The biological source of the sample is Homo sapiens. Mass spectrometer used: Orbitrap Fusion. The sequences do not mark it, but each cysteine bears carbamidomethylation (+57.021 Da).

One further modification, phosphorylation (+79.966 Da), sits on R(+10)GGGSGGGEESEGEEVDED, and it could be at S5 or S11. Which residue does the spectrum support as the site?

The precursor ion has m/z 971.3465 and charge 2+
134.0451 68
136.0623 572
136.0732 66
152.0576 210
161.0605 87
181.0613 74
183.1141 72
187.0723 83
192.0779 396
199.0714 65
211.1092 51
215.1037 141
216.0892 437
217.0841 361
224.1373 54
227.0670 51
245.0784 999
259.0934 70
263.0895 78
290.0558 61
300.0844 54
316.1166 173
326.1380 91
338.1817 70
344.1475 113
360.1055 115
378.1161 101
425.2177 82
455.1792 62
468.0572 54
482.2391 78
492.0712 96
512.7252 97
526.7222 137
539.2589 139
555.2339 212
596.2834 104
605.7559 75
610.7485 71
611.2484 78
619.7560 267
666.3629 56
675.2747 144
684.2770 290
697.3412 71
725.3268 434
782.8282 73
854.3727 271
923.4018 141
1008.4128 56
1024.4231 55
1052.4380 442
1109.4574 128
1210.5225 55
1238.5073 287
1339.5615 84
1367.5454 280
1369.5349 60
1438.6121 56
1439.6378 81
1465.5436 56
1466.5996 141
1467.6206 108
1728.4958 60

The evidence from b7 at 539.2589, b9 at 725.3268 and b10 at 854.3727 fits S11 and not S5. It is on S11, making the peptide R(+10)GGGSGGGEES(ph)EGEEVDED.

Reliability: almost certain, 99%
Fragment ions:
- y1, 134.0451
- internal-GE, 187.0723
- internal-VD, 215.1037
- b2, 224.1373
- y2-18, 245.0784
- internal-EE, 259.0934
- y2, 263.0895
- internal-GEE, 316.1166
- internal-EVD-18, 326.1380
- b4, 338.1817
- internal-EVD, 344.1475
- y3-18, 360.1055
- y3, 378.1161
- b5, 425.2177
- b6, 482.2391
- b12-98^2+, 526.7222
- b7, 539.2589
- b13-98^2+, 555.2339
- b8, 596.2834
- b14-98^2+, 619.7560
- b15-98^2+, 684.2770
- a9, 697.3412
- b9, 725.3268
- b10, 854.3727
- b11-98, 923.4018
- b12-98, 1052.4380
- b13-98, 1109.4574
- b14-98, 1238.5073
- b15-98, 1367.5454
- b15, 1465.5436
- b16-98, 1466.5996
- b16-98 M+1, 1467.6206